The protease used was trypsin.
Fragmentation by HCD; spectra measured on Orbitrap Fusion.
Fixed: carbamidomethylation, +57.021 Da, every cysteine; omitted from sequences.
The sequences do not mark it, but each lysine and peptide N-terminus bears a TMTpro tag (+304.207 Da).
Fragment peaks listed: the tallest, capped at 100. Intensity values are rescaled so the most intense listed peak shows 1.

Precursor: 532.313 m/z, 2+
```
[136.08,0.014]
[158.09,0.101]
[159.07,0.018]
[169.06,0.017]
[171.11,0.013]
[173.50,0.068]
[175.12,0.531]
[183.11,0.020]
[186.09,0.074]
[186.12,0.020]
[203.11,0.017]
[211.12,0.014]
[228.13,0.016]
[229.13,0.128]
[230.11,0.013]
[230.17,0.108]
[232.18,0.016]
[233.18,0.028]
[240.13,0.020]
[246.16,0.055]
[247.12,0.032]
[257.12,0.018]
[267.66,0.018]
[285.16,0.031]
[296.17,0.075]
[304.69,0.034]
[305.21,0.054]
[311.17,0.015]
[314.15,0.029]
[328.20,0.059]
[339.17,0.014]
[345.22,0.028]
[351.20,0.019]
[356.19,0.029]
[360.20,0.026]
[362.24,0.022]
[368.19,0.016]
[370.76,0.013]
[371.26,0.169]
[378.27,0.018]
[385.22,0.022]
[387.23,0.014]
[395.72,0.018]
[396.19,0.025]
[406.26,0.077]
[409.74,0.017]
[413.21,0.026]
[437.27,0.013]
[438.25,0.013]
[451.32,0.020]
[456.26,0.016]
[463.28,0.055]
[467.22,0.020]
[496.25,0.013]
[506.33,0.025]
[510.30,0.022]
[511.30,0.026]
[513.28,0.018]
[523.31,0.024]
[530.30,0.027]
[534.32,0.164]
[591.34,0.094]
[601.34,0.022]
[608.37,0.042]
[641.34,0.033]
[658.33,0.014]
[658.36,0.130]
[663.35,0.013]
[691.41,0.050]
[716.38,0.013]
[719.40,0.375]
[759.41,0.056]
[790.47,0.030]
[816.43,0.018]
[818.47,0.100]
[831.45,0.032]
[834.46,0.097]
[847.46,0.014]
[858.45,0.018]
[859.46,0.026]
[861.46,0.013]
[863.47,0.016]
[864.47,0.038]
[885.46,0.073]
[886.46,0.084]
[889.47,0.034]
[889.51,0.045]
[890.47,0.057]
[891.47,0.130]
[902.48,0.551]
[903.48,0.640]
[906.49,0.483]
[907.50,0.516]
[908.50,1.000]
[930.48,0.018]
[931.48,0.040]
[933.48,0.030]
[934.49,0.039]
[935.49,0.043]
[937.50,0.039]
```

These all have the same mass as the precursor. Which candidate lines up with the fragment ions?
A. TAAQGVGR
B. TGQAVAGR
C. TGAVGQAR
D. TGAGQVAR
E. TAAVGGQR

D fits best. Series b and y, matched ions: 4 for A, 7 for B, 10 for C, 13 for D and 5 for E.

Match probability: 0.99
Fragment ions:
m/z 175.12: y1+
m/z 246.16: y2+
m/z 345.22: y3+
m/z 530.30: y5+
m/z 601.34: y6+
m/z 658.36: y7+
m/z 406.26: b1+
m/z 463.28: b2+
m/z 534.32: b3+
m/z 591.34: b4+
m/z 719.40: b5+
m/z 818.47: b6+
m/z 889.51: b7+
m/z 158.09: y1-NH3+
m/z 229.13: y2-NH3+
m/z 328.20: y3-NH3+
m/z 456.26: y4-NH3+
m/z 513.28: y5-NH3+
m/z 641.34: y7-NH3+
m/z 378.27: a1+
m/z 506.33: a3+
m/z 691.41: a5+
m/z 790.47: a6+
m/z 523.31: precursor-H2O++
m/z 186.09: GAG internal
m/z 257.12: AGQ internal
m/z 285.16: GQV internal
m/z 314.15: GAGQ internal
m/z 356.19: AGQV internal
m/z 305.21: whole tag